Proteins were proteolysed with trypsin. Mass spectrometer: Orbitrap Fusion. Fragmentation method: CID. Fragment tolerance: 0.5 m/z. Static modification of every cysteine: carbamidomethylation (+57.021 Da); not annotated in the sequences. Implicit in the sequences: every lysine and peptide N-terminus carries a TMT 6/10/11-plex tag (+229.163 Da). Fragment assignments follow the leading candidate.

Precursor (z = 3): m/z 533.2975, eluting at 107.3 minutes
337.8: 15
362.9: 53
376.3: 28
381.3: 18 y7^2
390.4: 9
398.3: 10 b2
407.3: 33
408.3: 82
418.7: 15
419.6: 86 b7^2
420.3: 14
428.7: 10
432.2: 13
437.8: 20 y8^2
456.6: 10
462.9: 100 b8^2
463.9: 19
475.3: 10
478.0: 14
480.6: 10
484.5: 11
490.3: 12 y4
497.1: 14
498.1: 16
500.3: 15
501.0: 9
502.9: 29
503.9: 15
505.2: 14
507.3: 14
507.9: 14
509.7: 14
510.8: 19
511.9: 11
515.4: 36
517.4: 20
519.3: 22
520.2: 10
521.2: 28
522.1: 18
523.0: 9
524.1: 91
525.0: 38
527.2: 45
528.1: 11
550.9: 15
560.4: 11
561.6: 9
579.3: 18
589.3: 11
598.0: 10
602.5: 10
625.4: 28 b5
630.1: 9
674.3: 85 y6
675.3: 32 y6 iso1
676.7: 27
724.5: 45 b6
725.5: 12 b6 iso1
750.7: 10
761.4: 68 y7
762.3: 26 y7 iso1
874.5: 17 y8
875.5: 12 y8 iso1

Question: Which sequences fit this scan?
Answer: APGLGVLSPSGEER
Probability: 0.99

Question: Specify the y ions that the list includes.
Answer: y4, y6, y7 and y8.

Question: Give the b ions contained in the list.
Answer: b2, b5, b6, b7 and b8.

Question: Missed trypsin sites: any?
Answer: There are none.